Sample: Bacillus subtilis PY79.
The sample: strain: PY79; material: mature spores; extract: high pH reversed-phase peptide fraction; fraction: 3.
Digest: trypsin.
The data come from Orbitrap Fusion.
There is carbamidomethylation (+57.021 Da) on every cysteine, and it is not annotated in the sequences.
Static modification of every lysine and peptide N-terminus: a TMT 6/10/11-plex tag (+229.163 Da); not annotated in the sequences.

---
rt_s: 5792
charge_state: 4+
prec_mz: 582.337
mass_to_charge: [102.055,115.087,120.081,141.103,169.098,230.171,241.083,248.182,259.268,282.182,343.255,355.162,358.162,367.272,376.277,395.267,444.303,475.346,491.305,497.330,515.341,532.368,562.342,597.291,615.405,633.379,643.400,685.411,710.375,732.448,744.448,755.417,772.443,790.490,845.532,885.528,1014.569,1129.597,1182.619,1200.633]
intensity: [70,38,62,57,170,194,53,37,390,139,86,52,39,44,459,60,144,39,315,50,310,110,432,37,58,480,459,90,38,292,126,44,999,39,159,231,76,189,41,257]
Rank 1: LTAQEIEDAPAIIVAADK
Reliability: 0.99
Alternatives: none
Theoretical neutral mass: 2325.3197 Da
Bond coverage: 15 of 17
Species: Bacillus subtilis
Neutral mass: 2325.319 Da
Annotated peaks:
- b5, 772.443
- y4, 633.379
- y1, 376.277
- b4, 643.400
- y3, 562.342
- y2, 491.305
- b3, 515.341
- y5, 732.448
- b9, 1200.633
- b6, 885.528
- cleaved tag, 230.171
- b8, 1129.597
- internal AP, 169.098
- y6, 845.532
- b2, 444.303
- internal PAI, 282.182
- a5, 744.448
- b1, 343.255
- b7, 1014.569
- E immonium, 102.055
- internal PAII, 395.267
- a4, 615.405
- internal AP-CO, 141.103
- internal DAPA, 355.162
- b3-H2O, 497.330
- b5-NH3, 755.417
- b9-H2O, 1182.619
- internal IED, 358.162